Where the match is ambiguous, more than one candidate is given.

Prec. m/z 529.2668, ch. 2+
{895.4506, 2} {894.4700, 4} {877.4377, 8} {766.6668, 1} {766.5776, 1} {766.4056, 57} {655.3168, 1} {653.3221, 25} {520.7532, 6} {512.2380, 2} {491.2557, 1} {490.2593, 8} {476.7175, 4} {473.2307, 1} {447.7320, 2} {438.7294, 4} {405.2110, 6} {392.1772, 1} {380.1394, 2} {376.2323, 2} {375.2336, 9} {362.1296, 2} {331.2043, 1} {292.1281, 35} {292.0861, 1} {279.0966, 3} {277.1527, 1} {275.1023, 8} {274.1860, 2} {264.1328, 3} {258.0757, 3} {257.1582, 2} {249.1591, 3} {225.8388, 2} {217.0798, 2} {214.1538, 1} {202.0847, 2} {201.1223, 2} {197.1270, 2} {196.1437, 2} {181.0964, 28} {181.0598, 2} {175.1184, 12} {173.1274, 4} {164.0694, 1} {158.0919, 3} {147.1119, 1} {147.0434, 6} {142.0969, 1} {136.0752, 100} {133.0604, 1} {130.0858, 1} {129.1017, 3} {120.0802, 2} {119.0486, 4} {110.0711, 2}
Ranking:
#1 YQLYDTVR (prob. 99%)
Mods: none; Formula: C48H72N12O15; Mass error: -4.7 ppm; Matched intensity: 78%; Bond coverage: 7 of 7; Source protein: Protein polybromo-1 (PBRM1, Q86U86); Order not shown by the fragments: none
Identified fragments:
175.12 → y1 +R
274.19 → y2 +V
375.23 → y3 +T
490.26 → y4 +D
653.32 → y5 +Y
766.41 → y6 +L
894.47 → y7 +Q
447.73 → y7^2+
292.13 → b2 +YQ
405.21 → b3 +L
158.09 → y1-NH3
257.16 → y2-NH3
473.23 → y4-NH3
877.44 → y7-NH3
438.73 → y7-H2O^2+
275.10 → b2-NH3
264.13 → a2
520.75 → p-NH3^2+
173.13 → internal TV-CO
201.12 → internal TV
217.08 → internal DT
249.16 → internal LY-CO
277.15 → internal LY
279.10 → internal YD
392.18 → internal LYD
136.08 → imm. Y

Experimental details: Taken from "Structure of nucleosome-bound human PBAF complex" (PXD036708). Derived from Homo sapiens. The peptides result from digestion with trypsin. Acquired on Q Exactive with HCD.